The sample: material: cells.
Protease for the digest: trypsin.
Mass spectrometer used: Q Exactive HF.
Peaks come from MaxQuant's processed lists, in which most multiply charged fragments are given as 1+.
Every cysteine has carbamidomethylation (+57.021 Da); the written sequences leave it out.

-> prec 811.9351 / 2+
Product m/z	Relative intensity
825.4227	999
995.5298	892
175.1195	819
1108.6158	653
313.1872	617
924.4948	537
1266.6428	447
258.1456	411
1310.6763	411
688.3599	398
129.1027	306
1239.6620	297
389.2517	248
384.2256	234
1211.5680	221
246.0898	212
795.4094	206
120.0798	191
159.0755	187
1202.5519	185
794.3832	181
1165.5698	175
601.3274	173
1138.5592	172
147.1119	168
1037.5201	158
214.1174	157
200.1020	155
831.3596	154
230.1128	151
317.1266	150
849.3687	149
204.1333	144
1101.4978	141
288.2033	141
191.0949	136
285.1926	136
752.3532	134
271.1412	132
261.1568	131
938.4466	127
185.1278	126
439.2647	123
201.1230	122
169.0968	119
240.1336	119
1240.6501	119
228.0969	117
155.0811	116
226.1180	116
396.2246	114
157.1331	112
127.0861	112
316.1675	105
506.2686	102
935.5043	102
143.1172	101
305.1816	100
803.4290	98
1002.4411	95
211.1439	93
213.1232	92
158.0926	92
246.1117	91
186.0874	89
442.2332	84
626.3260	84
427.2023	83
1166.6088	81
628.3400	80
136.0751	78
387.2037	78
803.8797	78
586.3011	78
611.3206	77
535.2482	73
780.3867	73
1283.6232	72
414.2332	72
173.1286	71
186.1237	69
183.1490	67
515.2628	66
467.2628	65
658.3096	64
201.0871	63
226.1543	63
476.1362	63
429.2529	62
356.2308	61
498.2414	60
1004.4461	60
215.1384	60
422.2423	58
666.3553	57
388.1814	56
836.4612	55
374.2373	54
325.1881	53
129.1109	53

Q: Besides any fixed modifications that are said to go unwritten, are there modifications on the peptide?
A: No modifications to list.

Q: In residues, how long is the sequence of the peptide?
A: 15 residues in total.

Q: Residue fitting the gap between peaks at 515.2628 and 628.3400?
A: Taking the difference yields 113.0772, in agreement with leucine or isoleucine (L/I), residue mass 113.0841.

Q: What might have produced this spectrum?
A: LAQAMLAVHSPDTLR [0.99]

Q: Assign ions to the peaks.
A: y7 (825.4227) | y9 (995.5298) | y1 (175.1195) | y10 (1108.6158) | b3 (313.1872) | y8 (924.4948) | y12 (1310.6763) | y6 (688.3599) | y11 (1239.6620) | y3 (389.2517) | b4 (384.2256) | y5 (601.3274) | int(AQ) (200.1020) | y2 (288.2033) | a3 (285.1926) | int(AQA) (271.1412) | b2 (185.1278) | a2 (157.1331) | int(AML) (316.1675) | b9 (935.5043) | precursor-NH3(2+) (803.4290) | y1-NH3 (158.0926) | b6 (628.3400) | int(AMLA) (387.2037) | b6-NH3 (611.3206) | b5 (515.2628) | a4 (356.2308) | b5-NH3 (498.2414) | int(TL) (215.1384)

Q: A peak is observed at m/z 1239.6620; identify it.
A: m/z 1239.6620 is y11: the last 11 residues (MLAVHSPDTLR), charge 1+.

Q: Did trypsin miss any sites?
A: No, none.